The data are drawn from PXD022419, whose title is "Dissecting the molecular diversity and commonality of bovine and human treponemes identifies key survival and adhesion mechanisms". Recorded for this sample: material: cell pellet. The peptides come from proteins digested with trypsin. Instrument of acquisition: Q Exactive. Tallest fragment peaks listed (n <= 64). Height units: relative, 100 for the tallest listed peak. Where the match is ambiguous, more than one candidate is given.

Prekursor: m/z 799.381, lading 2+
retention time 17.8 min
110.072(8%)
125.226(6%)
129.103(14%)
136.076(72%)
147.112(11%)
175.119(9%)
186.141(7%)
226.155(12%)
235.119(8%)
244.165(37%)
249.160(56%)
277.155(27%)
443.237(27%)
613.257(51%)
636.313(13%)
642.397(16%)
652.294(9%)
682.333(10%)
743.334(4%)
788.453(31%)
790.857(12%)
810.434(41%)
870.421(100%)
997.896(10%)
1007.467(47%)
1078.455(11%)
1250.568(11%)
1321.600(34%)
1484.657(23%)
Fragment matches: nothing assigned
Sequence: unknown
Observed mass: 1596.747 Da